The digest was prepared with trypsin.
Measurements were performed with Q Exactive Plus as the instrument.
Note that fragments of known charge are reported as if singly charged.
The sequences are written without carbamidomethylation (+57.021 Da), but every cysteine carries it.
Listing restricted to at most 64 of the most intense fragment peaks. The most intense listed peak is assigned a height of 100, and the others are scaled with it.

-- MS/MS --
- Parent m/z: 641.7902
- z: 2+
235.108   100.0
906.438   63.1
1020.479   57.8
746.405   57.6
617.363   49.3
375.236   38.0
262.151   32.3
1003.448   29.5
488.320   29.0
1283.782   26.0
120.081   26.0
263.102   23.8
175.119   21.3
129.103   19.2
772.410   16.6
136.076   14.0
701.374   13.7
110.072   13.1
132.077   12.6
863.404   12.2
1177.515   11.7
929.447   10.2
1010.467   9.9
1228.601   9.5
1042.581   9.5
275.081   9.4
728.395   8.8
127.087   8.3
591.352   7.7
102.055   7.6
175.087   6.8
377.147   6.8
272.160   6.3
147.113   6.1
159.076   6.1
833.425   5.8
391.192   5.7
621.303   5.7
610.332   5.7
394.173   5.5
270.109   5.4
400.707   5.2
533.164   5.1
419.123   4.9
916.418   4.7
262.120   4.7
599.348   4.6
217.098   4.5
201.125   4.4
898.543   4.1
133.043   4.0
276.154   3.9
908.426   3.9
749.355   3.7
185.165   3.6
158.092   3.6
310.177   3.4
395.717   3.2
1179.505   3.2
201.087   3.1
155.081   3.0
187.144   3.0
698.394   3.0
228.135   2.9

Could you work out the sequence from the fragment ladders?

Precursor neutral mass is 1281.566 Da (m/z 641.7902, charge state 2+).

y ions: C-terminus first, starting mass water plus a proton (19.018):
y1 175.119: +156.101 = R
y2 262.151: +87.032 = S
y3 375.236: +113.085 = L/I
y4 488.320: +113.084 = L/I
y5 617.363: +129.043 = E
y6 746.405: +129.042 = E
y7 906.438: +160.033 = C(+57.02)
y8 1020.479: +114.041 = N
What is left from the last y ion to MH+: 262.09 = a gap (could be D + F, or M + M, in either order)

Starting from a proton (1.007), the b series reads from the N-terminus:
b2 263.102: +262.095 = a gap (could be D + F, or M + M, in either order)
b3 377.147: +114.045 = N

Partial sequence: {262.095}NCEELLSR. L = Leu or Ile.

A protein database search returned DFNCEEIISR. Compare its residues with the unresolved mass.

- DF: calculated 262.095, observed 262.095
Calculated mass 1281.566 Da; observed 1281.566 Da.

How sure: very strong
Annotation: Imm-E at 102.055; Imm-F at 120.081; Imm-C(cam) at 133.043; y1-NH3 at 158.092; y1 at 175.119; internal-IS at 201.125; a2 at 235.108; internal-FN at 262.120; y2 at 262.151; b2 at 263.102; internal-NC at 275.081; y3 at 375.236; b3 at 377.147; internal-CEE at 419.123; y4 at 488.320; internal-NCEE at 533.164; y5-H2O at 599.348; y5 at 617.363; y6-H2O at 728.395; y6 at 746.405; y7 at 906.438; y8-NH3 at 1003.448; y8 at 1020.479